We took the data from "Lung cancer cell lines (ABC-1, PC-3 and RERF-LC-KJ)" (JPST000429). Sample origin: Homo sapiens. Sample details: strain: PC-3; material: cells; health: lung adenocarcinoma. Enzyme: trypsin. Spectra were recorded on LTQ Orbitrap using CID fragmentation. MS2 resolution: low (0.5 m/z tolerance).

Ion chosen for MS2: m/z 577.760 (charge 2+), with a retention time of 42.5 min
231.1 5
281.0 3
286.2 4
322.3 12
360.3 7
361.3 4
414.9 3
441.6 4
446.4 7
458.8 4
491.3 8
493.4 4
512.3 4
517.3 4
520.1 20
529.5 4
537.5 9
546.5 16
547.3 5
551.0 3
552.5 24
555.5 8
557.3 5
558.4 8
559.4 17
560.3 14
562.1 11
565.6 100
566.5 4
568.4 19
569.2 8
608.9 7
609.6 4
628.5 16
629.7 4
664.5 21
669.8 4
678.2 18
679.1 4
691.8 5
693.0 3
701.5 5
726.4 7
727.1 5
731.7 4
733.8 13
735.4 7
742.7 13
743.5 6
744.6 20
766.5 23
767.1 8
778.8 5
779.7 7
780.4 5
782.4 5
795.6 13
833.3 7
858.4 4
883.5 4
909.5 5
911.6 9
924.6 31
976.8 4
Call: TEEMVQDFR
Probability: 0.98
Modified residues: none; Calculated monoisotopic mass: 1153.5074 Da; Taxon: Homo sapiens
Ions assigned: 565.6 [y4]; 924.6 [y7]; 664.5 [y5]; 795.6 [y6]; 322.3 [y2]; 491.3 [b4]; 360.3 [b3]; 701.5 [b6-NH3]; 566.5 [y4 13C]